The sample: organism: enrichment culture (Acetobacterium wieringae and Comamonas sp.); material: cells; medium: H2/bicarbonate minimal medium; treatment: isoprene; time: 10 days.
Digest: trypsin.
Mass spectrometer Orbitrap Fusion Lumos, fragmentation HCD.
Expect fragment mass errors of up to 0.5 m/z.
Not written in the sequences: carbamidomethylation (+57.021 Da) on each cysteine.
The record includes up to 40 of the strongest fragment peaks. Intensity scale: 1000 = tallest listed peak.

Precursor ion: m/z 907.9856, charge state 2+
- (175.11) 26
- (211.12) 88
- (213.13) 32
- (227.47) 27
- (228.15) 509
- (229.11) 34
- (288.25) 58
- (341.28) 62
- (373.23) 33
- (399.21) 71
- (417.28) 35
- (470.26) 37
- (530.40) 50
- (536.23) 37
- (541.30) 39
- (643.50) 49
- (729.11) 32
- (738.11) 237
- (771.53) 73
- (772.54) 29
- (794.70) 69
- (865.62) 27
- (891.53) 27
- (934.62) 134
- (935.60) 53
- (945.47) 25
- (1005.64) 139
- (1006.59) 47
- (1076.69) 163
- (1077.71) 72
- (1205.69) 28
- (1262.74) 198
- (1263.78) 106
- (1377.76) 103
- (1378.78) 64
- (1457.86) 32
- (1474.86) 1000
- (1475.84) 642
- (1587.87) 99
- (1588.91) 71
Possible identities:
1) VQIPDGEAAYQILEIR 99%
Modified residues: none; Mass error: -0.4 ppm; Cleavages seen: 14 of 15; Neutral mass: 1813.957 Da
Identified fragments: 175.11 y1; 211.12 b2-NH3; 228.15 b2; 288.25 y2; 341.28 b3; 399.21 y3-H2O; 417.28 y3; 530.40 y4; 536.23 b5-NH3; 643.50 y5; 729.11 y13-H2O^2+; 738.11 y13^2+; 771.53 y6; 772.54 y6 iso1; 794.70 y14^2+; 934.62 y7; 935.60 y7 iso1; 1005.64 y8; 1006.59 y8 iso1; 1076.69 y9; 1077.71 y9 iso1; 1205.69 y10; 1262.74 y11; 1263.78 y11 iso1; 1377.76 y12; 1378.78 y12 iso1; 1457.86 y13-NH3; 1474.86 y13; 1475.84 y13 iso1; 1587.87 y14; 1588.91 y14 iso1